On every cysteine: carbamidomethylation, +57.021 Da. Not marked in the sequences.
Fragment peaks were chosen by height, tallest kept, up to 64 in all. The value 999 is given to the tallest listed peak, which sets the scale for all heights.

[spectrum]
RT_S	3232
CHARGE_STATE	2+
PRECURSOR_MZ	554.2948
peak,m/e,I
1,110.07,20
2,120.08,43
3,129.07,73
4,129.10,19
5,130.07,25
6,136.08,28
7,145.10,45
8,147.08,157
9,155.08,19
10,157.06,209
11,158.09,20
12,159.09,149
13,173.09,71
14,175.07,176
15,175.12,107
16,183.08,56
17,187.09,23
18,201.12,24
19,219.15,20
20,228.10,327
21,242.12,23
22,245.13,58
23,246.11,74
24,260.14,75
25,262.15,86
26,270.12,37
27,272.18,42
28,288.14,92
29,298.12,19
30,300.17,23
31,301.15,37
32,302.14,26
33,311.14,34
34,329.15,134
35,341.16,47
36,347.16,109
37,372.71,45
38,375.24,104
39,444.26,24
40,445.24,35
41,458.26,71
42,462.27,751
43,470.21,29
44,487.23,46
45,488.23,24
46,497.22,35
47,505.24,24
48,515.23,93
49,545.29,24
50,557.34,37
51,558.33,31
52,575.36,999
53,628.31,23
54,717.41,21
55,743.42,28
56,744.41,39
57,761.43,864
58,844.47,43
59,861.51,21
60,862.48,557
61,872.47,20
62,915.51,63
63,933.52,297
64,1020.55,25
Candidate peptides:
1. SSATWLSLSR (99%)
Modifications: none | Molecular formula: C48H78N14O16 | Calculated mass: 1106.5720 Da | Precursor error: +2.7 ppm | Matched intensity: 89% | Bond coverage: 9 of 9 | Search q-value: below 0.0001 | From protein: Sodium/potassium-transporting ATPase subunit alpha (ATP1A1, A0A6P9FB36) | Protein's organism: Zalophus californianus
Peak labels:
m/z 175.12: y1+
m/z 262.15: y2+
m/z 375.24: y3+
m/z 462.27: y4+
m/z 575.36: y5+
m/z 761.43: y6+
m/z 862.48: y7+
m/z 933.52: y8+
m/z 1020.55: y9+
m/z 175.07: b2+
m/z 246.11: b3+
m/z 347.16: b4+
m/z 158.09: y1-NH3+
m/z 245.13: y2-NH3+
m/z 444.26: y4-H2O+
m/z 445.24: y4-NH3+
m/z 557.34: y5-H2O+
m/z 743.42: y6-H2O+
m/z 744.41: y6-NH3+
m/z 372.71: y6-NH3++
m/z 844.47: y7-H2O+
m/z 915.51: y8-H2O+
m/z 458.26: y8-H2O++
m/z 157.06: b2-H2O+
m/z 228.10: b3-H2O+
m/z 329.15: b4-H2O+
m/z 515.23: b5-H2O+
m/z 628.31: b6-H2O+
m/z 147.08: a2+
m/z 545.29: p-H2O++
m/z 145.10: int(AT-CO)
m/z 155.08: int(AT-H2O)
m/z 173.09: int(AT)
m/z 201.12: int(LS)
m/z 260.14: int(TW-CO)
m/z 270.12: int(TW-H2O)
m/z 272.18: int(WL-CO)
m/z 288.14: int(TW)
m/z 300.17: int(WL)
m/z 159.09: W immonium

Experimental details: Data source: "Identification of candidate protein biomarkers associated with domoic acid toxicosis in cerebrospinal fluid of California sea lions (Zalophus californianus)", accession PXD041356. The sample was sourced from Zalophus californianus. Recorded for this sample: material: cerebrospinal fluid; setting: stranded animals in rehabilitation, collected post-mortem. Enzyme used for proteolysis: trypsin. Instrument = Orbitrap Fusion Lumos.